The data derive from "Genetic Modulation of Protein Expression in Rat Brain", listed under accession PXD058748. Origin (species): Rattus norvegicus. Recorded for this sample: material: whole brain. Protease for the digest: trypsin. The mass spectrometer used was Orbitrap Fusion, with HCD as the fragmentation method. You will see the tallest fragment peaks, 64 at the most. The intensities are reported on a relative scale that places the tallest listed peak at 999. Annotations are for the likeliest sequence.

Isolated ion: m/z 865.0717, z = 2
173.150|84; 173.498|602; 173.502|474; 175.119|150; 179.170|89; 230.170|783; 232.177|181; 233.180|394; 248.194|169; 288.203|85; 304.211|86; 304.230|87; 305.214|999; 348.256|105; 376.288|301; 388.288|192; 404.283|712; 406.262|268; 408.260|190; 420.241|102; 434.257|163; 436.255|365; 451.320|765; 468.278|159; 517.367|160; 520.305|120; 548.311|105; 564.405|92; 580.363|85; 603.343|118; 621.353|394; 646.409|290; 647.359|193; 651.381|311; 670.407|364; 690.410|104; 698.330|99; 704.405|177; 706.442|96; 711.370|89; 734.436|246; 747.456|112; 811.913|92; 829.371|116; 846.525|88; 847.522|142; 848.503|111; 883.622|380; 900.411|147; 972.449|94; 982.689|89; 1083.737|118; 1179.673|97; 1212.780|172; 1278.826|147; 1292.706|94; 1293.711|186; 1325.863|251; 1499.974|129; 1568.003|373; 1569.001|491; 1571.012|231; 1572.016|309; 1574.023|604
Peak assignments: 451.320 = y1 +K[TMTpro] | 883.622 = y2 +K[TMTpro] | 982.689 = y3 +V | 1083.737 = y4 +T | 1212.780 = y5 +E | 1325.863 = y6 +I | 404.283 = b1 +[TMTpro]-V | 517.367 = b2 +I | 646.409 = b3 +E | 747.456 = b4 +T | 846.525 = b5 +V | 1278.826 = b6 +K[TMTpro] | 376.288 = a1 | 305.214 = tag ion
Interpretation: [TMTpro]-VIETVK[TMTpro]K[TMTpro] - 0.99
Mods: a TMTpro tag on the N-terminus, a TMTpro tag on K6 and a TMTpro tag on K7
Molecular formula: C61[13C]21H144N12[15N]6O20
Monoisotopic mass: 1728.1331 Da
Bonds covered: 6 of 6
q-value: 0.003
Protein: Hydroxyacylglutathione hydrolase, mitochondrial (Hagh, O35952)
Position in protein: 85-91